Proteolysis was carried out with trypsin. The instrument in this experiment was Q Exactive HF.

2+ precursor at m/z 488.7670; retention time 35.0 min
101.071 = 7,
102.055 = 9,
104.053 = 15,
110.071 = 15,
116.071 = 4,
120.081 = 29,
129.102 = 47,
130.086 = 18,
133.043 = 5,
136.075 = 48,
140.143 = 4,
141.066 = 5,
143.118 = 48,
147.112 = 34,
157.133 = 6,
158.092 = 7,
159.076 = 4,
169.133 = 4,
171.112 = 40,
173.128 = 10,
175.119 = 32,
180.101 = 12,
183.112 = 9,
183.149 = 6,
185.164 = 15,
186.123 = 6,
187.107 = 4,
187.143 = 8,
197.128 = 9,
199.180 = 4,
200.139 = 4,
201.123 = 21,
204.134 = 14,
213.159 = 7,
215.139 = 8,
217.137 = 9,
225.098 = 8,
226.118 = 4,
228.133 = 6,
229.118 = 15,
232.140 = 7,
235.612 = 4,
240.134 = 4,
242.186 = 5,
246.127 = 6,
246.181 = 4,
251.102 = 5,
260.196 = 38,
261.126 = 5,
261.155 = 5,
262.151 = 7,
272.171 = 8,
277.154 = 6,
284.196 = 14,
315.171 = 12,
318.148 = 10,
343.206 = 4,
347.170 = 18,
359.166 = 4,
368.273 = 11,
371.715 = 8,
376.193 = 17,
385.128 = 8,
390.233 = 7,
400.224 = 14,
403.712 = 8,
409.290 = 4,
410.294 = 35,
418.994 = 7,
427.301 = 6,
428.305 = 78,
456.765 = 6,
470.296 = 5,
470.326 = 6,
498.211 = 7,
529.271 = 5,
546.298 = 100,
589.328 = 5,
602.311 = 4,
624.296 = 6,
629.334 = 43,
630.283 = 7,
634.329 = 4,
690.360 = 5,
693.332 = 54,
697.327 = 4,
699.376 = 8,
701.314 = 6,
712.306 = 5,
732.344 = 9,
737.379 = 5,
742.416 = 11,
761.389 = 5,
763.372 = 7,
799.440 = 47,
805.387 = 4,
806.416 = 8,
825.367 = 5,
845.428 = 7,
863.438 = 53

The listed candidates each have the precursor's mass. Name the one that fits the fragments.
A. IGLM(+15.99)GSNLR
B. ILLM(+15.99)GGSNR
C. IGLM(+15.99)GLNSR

C
Count of matched b and y ions: 9 for A, 3 for B and 11 for C.

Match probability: 99%
Fragment matches: y1 = 175.119 | y2 = 262.151 | y3 = 376.193 | y5 = 546.298 | y6 = 693.332 | y6^2 = 347.170 | y7 = 806.416 | y7^2 = 403.712 | y8 = 863.438 | b2 = 171.112 | b3 = 284.196 | y1-17 = 158.092 | y3-17 = 359.166 | y5-17 = 529.271 | y6-64 = 629.334 | y6-64^2 = 315.171 | y7-64 = 742.416 | y7-64^2 = 371.715 | y8-64 = 799.440 | y8-18 = 845.428 | a2 = 143.118 | prec-64^2 = 456.765 | internal GLM(+15.99) = 318.148 | Imm-M = 104.053